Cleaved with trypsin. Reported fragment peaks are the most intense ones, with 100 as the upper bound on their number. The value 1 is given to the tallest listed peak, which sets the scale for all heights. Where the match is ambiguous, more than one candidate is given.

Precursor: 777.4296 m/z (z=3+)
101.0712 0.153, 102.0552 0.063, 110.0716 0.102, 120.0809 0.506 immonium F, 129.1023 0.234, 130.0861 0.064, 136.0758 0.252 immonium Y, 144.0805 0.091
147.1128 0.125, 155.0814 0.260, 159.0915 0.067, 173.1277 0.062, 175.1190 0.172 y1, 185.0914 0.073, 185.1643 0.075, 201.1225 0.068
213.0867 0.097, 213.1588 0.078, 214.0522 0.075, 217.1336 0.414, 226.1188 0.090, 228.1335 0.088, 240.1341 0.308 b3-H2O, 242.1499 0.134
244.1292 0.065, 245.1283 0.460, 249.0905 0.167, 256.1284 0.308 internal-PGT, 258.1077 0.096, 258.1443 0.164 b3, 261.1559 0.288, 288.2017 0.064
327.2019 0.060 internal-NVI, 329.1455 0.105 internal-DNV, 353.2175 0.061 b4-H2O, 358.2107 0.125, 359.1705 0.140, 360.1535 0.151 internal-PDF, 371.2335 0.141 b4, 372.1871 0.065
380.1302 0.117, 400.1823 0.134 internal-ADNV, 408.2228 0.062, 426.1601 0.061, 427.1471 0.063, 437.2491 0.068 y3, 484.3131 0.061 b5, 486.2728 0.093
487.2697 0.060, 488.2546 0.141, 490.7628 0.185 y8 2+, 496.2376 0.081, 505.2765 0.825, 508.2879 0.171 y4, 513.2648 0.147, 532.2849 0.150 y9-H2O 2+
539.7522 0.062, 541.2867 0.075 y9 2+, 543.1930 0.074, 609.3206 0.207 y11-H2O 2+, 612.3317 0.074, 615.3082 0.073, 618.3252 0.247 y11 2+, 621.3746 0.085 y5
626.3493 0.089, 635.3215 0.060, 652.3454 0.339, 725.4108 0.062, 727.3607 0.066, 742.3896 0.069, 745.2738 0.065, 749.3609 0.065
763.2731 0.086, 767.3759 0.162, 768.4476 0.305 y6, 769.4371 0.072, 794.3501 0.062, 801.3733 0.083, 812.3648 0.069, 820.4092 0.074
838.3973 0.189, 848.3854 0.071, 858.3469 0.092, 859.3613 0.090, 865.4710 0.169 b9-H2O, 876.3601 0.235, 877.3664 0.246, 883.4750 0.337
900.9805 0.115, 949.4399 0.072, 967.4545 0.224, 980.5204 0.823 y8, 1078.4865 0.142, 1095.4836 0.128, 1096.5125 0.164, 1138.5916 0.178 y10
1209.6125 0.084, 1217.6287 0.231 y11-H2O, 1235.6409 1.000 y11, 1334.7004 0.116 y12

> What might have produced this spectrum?
GTVLLADNVIVPGTPDFLAYVR [99%]

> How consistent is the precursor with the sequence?
The computed m/z is 777.4300; the error is therefore -0.5 ppm.

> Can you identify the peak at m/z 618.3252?
Identity of m/z 618.3252: y11 2+ - the last 11 residues (PGTPDFLAYVR), charge 2+.